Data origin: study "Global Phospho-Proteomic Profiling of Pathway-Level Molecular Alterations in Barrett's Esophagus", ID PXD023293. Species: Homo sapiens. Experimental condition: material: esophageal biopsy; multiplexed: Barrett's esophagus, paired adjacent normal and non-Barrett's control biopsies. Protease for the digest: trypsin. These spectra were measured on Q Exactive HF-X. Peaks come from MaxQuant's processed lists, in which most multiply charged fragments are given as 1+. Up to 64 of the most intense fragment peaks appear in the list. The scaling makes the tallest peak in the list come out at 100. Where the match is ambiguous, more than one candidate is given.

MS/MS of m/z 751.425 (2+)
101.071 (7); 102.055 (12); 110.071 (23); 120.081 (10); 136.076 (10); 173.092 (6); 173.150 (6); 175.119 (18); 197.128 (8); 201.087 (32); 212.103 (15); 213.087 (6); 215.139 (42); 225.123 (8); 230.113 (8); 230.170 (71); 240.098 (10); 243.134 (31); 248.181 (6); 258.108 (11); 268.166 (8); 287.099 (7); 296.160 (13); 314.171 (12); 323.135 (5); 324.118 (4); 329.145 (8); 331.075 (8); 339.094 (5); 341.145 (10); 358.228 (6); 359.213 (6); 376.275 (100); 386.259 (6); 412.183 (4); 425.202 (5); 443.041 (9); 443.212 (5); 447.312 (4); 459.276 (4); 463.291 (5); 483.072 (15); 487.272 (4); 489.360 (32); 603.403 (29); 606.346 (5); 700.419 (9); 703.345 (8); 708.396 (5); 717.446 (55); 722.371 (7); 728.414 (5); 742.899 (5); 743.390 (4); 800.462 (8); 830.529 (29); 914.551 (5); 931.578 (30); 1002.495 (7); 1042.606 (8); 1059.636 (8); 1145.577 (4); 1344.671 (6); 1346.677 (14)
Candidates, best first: {"ELAEQTLNNIK(tmt)": 0.99}
Mods: a TMT 6/10/11-plex tag on K11 | Monoisotopic mass: 1500.8351 Da | Bonds covered: 9 of 10 | Protein match: ATP-dependent RNA helicase DDX1 (DDX1, Q92499) | Residues: 297-307 | Neutral mass: 1500.835 Da | Residues the ladder does not order: E1-L2
Peak labels: 376.275 -> y1 +K(tmt), 489.360 -> y2 +I, 603.403 -> y3 +N, 717.446 -> y4 +N, 830.529 -> y5 +L, 931.578 -> y6 +T, 1059.636 -> y7 +Q, 243.134 -> b2 +EL, 314.171 -> b3 +A, 443.212 -> b4 +E, 700.419 -> y4-NH3, 914.551 -> y6-NH3, 1042.606 -> y7-NH3, 225.123 -> b2-H2O, 296.160 -> b3-H2O, 425.202 -> b4-H2O, 102.055 -> a1, 215.139 -> a2, 173.092 -> internal AE-CO, 201.087 -> internal AE, 212.103 -> internal QT-H2O, 230.113 -> internal QT, 240.098 -> internal EQ-H2O, 258.108 -> internal EQ, 329.145 -> internal AEQ, 101.071 -> imm(Q), 230.170 -> intact tag